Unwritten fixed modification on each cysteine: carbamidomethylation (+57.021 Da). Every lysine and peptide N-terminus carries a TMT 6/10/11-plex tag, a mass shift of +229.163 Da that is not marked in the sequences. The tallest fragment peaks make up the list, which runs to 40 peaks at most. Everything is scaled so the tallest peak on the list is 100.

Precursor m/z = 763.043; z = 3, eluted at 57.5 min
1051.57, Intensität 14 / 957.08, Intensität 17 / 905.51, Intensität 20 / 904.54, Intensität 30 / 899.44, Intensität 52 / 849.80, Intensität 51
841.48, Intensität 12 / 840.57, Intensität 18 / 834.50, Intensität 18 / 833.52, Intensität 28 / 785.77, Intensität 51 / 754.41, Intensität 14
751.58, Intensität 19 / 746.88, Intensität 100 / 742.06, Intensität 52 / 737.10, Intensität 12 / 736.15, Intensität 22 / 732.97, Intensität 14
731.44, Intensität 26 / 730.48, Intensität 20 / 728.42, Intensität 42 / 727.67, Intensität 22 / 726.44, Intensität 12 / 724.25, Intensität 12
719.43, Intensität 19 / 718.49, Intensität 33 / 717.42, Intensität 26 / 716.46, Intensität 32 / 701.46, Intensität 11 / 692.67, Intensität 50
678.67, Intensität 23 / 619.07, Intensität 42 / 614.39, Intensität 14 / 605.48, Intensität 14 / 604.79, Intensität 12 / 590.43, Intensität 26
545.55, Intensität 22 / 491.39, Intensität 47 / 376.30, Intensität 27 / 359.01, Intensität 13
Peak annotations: 376.30 y1, 491.39 y2, 545.55 b8^2, 590.43 y3, 619.07 b9^2, 692.67 b10^2, 701.46 y4-17, 718.49 y4, 719.43 y4+i, 726.44 b5, 785.77 b12^2, 833.52 y5, 834.50 y5+i, 840.57 b13-18^2, 849.80 b13^2 or y12^2, 904.54 y6, 905.51 y6+i, 1051.57 y7
Proposed sequence: SASNHSEM(ox)FFADQVDK - confident
Mods: oxidation on M8
Formula: C93[13C]8H153N23[15N]2O33S
Monoisotopic mass: 2286.0992 Da
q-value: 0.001
Protein: Lysine-specific demethylase PHF2 (PHF2, O75151)
Stretches of unproven order: S1-H5, S6-M8

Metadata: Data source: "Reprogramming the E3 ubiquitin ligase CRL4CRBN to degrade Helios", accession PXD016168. In terms of species, the sample is from Homo sapiens. Recorded for this sample: run type: fraction series; strain: Jurkat; material: cells; health: T-cell acute lymphoblastic leukemia cell line; time: 4 hours; tmt channels: vehicle (DMSO) x3, ALV1 1 µM, ALV2 1 µM; fraction: 9. Enzymatic digestion was performed using trypsin. MS2 spectra: CID, acquired on Orbitrap Fusion Lumos. Fragment masses are of low resolution, good to about 0.5 m/z.